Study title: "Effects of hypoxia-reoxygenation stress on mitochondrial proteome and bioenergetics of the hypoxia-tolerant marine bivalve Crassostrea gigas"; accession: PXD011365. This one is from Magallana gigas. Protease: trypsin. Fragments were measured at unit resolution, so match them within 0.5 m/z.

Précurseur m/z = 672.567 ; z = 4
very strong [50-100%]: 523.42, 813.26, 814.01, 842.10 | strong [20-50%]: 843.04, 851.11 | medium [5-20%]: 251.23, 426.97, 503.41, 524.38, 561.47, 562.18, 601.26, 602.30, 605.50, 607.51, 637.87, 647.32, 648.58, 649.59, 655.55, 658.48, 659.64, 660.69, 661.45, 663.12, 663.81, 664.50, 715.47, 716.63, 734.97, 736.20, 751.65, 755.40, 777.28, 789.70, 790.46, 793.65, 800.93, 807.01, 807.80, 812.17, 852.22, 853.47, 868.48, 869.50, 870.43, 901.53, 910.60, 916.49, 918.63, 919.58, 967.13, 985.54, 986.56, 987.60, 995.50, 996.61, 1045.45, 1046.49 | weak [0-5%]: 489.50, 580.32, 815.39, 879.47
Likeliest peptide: HLANMMGIHPDEMTQEHINEAIR
Posterior probability: 99%
Other possibilities: none in contention
Chemical formula: C112H179N35O36S3 | Calculated monoisotopic mass: 2686.2414 Da | Explained intensity: 47% | Cleavages seen: 11 of 22 | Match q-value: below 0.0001 | Precursor neutral mass: 2686.239 Da | Stretches of unproven order: A3-M6, D11-E16, N19-E20, A21-R23
Peak labels:
y5	602.30
y6	715.47
y7^2	426.97
y13^2	793.65
y14^2	842.10
y15^2	910.60
y15^3	607.51
y16^2	967.13
y17^2	995.50
y21^3	813.26
y22^3	851.11
b2	251.23
b7	755.40
b8	868.48
b9^2	503.41
b16^2	918.63
b20^3	777.28
y15-18^2	901.53
y20^3 or b14^2	789.70
y6 iso1	716.63
b8 iso1	869.50